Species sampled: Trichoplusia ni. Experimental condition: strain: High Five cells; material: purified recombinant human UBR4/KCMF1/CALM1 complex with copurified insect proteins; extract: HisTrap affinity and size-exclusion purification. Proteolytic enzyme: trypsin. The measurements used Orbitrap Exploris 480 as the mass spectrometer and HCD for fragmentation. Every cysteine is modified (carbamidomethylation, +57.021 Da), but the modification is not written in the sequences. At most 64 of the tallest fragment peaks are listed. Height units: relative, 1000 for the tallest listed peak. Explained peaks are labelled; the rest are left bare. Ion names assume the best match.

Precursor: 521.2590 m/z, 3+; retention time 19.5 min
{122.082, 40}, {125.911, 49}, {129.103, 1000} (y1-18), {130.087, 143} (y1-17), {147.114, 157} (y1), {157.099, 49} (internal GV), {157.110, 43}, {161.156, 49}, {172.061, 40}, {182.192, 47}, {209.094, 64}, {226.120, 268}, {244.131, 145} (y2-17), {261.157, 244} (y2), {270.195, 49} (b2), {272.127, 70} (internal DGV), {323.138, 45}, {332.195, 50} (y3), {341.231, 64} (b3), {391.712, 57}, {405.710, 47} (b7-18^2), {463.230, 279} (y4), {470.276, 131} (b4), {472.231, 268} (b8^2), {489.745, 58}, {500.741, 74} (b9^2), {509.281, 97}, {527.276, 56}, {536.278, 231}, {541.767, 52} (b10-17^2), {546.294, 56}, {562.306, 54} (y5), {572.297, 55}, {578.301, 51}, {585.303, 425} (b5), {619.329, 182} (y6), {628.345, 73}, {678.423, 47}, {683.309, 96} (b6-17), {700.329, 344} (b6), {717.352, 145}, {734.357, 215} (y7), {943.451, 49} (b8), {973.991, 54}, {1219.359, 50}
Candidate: RLAEDDKDGVMANK (secure, 99%)
Modified residues: none
Elemental formula: C63H108N20O24S
Calculated monoisotopic mass: 1560.7566 Da
Mass error: -0.9 ppm
Intensity explained: 71%
Bonds covered: 12 of 13
Taxon: Trichoplusia ni
Order taken from the database: R1-L2